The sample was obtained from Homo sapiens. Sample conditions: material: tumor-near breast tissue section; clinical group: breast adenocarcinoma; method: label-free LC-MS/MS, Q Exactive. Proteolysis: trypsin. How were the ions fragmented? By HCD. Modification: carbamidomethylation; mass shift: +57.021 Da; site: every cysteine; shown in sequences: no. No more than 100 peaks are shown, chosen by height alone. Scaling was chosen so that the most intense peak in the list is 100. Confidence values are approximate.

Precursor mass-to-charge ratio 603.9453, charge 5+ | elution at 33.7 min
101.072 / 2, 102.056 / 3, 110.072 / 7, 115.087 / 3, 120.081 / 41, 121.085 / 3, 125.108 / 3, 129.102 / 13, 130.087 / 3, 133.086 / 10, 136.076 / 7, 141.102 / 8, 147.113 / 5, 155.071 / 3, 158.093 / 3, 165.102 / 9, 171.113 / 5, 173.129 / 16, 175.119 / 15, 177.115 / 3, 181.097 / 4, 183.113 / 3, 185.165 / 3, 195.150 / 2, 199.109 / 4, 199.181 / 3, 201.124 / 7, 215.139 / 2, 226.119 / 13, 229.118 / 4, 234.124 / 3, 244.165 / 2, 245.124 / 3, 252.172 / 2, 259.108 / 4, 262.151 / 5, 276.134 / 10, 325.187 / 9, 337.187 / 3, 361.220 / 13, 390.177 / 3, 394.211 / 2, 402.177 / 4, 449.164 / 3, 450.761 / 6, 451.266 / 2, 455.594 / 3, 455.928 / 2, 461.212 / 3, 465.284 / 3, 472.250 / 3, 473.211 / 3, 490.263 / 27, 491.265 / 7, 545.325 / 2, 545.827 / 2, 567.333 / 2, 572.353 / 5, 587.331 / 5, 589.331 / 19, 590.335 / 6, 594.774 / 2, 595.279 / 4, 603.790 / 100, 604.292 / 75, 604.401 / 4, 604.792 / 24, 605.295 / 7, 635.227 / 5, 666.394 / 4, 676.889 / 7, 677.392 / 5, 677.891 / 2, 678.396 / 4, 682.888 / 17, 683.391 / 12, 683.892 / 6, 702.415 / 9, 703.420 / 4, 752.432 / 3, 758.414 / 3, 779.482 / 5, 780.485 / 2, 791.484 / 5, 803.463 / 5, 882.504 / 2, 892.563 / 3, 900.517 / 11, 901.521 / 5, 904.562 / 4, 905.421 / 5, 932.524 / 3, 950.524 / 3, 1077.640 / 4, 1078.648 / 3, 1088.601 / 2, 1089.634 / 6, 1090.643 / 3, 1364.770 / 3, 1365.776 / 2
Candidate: (+42.01)-FQNALLVRYTKKVPQVSTPTLVEVSR
Match probability: 0.75
Runners-up: FQNALLVRYTK(+42.01)KVPQVSTPTLVEVSR (0.10); FQNALLVRYTKK(+42.01)VPQVSTPTLVEVSR (0.05)
Measured neutral mass: 3014.690 Da
Ion assignments under the best match: 101.07 [imm Q], 102.06 [imm E], 120.08 [imm F], 121.09 [imm F isotope], 136.08 [imm Y], 158.09 [y1-NH3], 175.12 [y1], 245.12 [y2-NH3], 262.15 [y2], 325.19 [int. VPQ], 361.22 [y3], 450.76 [y8 2+], 451.27 [y8 2+ isotope], 472.25 [y4-H2O], 490.26 [y4], 491.27 [y4 isotope], 589.33 [y5], 590.34 [y5 isotope], 702.42 [y6], 703.42 [y6 isotope], 803.46 [y7], 882.50 [y8-H2O], 900.52 [y8], 901.52 [y8 isotope], 1088.60 [y10]